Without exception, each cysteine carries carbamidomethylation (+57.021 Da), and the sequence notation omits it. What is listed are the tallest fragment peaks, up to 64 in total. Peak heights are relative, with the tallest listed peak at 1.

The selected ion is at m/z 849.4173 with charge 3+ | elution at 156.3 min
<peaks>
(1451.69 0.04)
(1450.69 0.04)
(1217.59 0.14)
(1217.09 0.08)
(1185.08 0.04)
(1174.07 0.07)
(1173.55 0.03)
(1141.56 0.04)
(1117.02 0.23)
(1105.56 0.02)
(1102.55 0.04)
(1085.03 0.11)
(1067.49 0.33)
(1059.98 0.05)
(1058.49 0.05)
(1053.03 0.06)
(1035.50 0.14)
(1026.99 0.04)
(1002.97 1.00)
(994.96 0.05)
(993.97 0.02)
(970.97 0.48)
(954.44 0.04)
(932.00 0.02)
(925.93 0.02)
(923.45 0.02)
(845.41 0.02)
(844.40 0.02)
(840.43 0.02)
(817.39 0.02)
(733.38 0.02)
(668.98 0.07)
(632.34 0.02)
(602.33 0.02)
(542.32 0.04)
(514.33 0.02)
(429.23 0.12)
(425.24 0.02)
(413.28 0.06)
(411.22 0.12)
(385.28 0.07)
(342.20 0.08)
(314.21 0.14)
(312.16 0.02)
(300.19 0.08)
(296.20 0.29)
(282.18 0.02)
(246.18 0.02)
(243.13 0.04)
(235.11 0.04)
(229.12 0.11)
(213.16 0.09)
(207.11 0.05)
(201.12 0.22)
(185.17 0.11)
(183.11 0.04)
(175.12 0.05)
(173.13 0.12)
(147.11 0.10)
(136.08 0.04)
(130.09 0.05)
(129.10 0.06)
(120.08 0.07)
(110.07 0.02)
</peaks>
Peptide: ISIVEPGYFRTGMTNM(+15.99)TQSLER [toss-up]; else ISIVEPGYFRTGM(+15.99)TNMTQSLER [toss-up]
Same sequence; the site is what is uncertain.
Source protein: 17-beta-hydroxysteroid dehydrogenase type 6 (HSD17B6, O14756)
Location: 201-222
Taxon: Homo sapiens
Precursor neutral mass: 2545.230 Da
Annotation for the first candidate: 120.08 [immonium F], 136.08 [immonium Y], 173.13 [a2], 175.12 [y1], 183.11 [b2-H2O], 185.17 [int IV-CO], 201.12 [b2], 213.16 [int IV], 229.12 [int VE], 243.13 [int LE], 282.18 [int SIV-H2O], 296.20 [b3-H2O], 300.19 [int SIV], 314.21 [b3], 342.20 [int IVE], 385.28 [a4], 413.28 [b4], 429.23 [int SIVE], 514.33 [a5], 542.32 [b5], 632.34 [y5], 733.38 [y6], 844.40 [y14++], 925.93 [y15++], 954.44 [y16++], 970.97 [y17-CH4SO++], 993.97 [y17-H2O++], 1002.97 [y17++], 1058.49 [y18-H2O++], 1067.49 [y18++], 1085.03 [y19-CH4SO++], 1117.02 [y19++], 1141.56 [y20-CH4SO++], 1173.55 [y20++], 1185.08 [y21-CH4SO++], 1217.09 [y21++], 1217.59 [y21++ isotope]

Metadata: The sample originates from Homo sapiens. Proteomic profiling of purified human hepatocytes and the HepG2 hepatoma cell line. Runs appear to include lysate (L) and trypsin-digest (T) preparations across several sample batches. Experimental condition: method: Q Exactive, LC-MS/MS. Protease used: trypsin. Fragmentation technique: HCD.